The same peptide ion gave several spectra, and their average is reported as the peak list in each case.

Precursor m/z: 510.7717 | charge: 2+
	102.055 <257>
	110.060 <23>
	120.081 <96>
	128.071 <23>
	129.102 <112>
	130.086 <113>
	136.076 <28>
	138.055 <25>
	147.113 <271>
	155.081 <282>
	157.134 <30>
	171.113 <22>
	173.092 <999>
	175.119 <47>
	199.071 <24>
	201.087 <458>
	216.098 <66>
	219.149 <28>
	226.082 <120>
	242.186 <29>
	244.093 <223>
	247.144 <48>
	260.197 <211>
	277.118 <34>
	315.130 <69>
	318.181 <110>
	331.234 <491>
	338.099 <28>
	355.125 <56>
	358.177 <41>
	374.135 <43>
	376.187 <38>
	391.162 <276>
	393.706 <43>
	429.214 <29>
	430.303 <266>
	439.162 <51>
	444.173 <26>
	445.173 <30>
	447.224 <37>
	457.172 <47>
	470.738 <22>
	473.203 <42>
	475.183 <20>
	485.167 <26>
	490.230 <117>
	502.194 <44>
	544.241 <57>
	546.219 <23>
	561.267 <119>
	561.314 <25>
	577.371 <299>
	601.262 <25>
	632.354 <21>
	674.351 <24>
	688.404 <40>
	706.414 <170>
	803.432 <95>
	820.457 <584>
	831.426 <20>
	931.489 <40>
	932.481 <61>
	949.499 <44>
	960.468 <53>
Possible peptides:
#1 AENEFVALK	high
Molecular formula: C46H73N11O15
Calculated monoisotopic mass: 1019.5288 Da
Matched intensity: 82%
Cleavages seen: 8 of 8
Residues the ladder does not order: none
Fragment assignments:
	102.055 <257> imm(E)
	110.060 <23> none
	120.081 <96> imm(F)
	128.071 <23> none
	129.102 <112> y1-H2O
	130.086 <113> y1-NH3
	136.076 <28> none
	138.055 <25> none
	147.113 <271> y1
	155.081 <282> none
	157.134 <30> none
	171.113 <22> VA internal
	173.092 <999> a2
	175.119 <47> none
	199.071 <24> none
	201.087 <458> b2
	216.098 <66> EN-CO internal
	219.149 <28> FV-CO internal
	226.082 <120> EN-H2O internal
	242.186 <29> y2-H2O
	244.093 <223> EN internal
	247.144 <48> FV internal
	260.197 <211> y2
	277.118 <34> EF internal
	315.130 <69> b3
	318.181 <110> FVA internal
	331.234 <491> y3
	338.099 <28> none
	355.125 <56> none
	358.177 <41> EFV-H2O internal
	374.135 <43> none
	376.187 <38> EFV internal
	391.162 <276> NEF internal
	393.706 <43> none
	429.214 <29> none
	430.303 <266> y4
	439.162 <51> none
	444.173 <26> b4
	445.173 <30> none
	447.224 <37> EFVA internal
	457.172 <47> none
	470.738 <22> none
	473.203 <42> none
	475.183 <20> none
	485.167 <26> none
	490.230 <117> NEFV internal
	502.194 <44> none
	544.241 <57> none
	546.219 <23> none
	561.267 <119> none
	561.314 <25> none
	577.371 <299> y5
	601.262 <25> none
	632.354 <21> none
	674.351 <24> none
	688.404 <40> y6-H2O
	706.414 <170> y6
	803.432 <95> y7-NH3
	820.457 <584> y7
	831.426 <20> none
	931.489 <40> y8-H2O
	932.481 <61> y8-NH3
	949.499 <44> y8
	960.468 <53> none

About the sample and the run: The sample originates from Homo sapiens. The fragmentation method was HCD.